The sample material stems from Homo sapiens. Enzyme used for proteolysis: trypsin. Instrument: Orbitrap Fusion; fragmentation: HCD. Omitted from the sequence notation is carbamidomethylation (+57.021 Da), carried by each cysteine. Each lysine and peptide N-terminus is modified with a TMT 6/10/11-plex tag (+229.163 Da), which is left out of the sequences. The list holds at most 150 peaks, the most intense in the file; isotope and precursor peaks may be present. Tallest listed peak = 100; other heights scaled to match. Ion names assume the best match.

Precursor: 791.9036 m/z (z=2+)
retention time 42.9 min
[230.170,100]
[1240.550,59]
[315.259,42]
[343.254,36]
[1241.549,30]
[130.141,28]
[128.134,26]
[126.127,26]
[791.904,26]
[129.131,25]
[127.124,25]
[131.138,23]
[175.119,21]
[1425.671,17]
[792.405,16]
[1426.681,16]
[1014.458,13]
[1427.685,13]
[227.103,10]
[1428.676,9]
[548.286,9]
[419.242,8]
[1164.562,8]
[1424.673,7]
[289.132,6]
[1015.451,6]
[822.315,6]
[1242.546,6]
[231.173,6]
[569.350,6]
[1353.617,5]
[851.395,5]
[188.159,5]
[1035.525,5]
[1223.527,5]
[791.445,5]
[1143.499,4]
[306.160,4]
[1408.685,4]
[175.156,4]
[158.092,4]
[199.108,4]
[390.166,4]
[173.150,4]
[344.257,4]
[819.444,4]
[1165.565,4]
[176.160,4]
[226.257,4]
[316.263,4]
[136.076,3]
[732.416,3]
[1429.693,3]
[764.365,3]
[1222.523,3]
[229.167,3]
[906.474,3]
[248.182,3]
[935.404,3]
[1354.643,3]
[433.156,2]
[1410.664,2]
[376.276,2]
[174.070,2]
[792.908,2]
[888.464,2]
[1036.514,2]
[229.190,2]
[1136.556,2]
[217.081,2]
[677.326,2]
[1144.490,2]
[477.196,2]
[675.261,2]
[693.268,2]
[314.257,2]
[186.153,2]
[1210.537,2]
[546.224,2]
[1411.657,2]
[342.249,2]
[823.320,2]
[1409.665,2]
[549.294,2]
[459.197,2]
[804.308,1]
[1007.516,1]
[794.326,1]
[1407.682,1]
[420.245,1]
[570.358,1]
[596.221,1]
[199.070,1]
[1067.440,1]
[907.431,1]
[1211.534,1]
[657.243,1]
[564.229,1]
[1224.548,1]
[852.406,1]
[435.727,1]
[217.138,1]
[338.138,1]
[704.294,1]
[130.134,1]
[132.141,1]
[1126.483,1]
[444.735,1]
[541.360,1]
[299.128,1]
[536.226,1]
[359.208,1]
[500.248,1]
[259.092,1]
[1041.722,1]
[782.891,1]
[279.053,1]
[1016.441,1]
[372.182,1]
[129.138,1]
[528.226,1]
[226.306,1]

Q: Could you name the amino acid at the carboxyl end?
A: Arginine, i.e. R.

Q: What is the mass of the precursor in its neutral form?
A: 1581.793 Da = 2 × (m/z − 1.00728).

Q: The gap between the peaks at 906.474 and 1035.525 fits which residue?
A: The spacing comes out at 129.051. That corresponds to glutamate (E), residue mass 129.043.

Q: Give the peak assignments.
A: y1 +R = 175.119 | y2 +M = 306.160 | y3 +I = 419.242 | y4 +E = 548.286 | y5 +E = 677.326 | y6 +S = 764.365 | y7 +S = 851.395 | y8 +Y = 1014.458 | y9 +E = 1143.499 | y10 +P = 1240.550 | b1 +L = 343.254 | b3 +PE = 569.350 | b4 +Y = 732.416 | b5 +S = 819.444 | b6 +S = 906.474 | b7 +E = 1035.525 | b8 +E = 1164.562 | b10 +IM = 1408.685 | y1-NH3 = 158.092 | y2-NH3 = 289.132 | y9-NH3 = 1126.483 | y10-NH3 = 1223.527 | b6-H2O = 888.464 | a1 = 315.259 | a3 = 541.360 | a5 = 791.445 | precursor-H2O^2 = 782.891 | precursor^2 = 791.904 | SE-H2O internal = 199.070 | PE-CO internal = 199.108 | SE internal = 217.081 | PE internal = 227.103 | EE internal = 259.092 | PEY internal = 390.166 | SSEE internal = 433.156 | PEYS internal = 477.196 | PEYSS internal = 564.229 | PEYSSE internal = 693.268 | immonium Y = 136.076 | whole tag = 230.170 | tag reporter = 126.127 | tag reporter = 127.124 | tag reporter = 128.134 | tag reporter = 129.131 | tag reporter = 129.138 | tag reporter = 130.134 | tag reporter = 130.141 | tag reporter = 131.138 | tag reporter iso1 = 132.141 | whole tag iso1 = 231.173 | a1 iso1 = 316.263 | b1 iso1 = 344.257 | y3 iso1 = 420.245 | y4 iso1 = 549.294 | b3 iso1 = 570.358 | precursor^2 iso1 = 792.405 | precursor^2 iso2 = 792.908 | y7 iso1 = 852.406 | b8 iso1 = 1165.565 | y10 iso1 = 1241.549 | y10 iso2 = 1242.546

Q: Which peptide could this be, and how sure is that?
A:
  LPEYSSEEIMR (very high)

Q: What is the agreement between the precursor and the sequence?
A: Theoretical m/z = 791.9029, thus error = +0.9 ppm.

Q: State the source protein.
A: E3 ubiquitin-protein ligase HECTD1 (HECTD1, Q9ULT8), residues 2585 to 2595.

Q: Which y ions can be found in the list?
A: y1, y2, y3, y4, y5, y6, y7, y8, y9 and y10.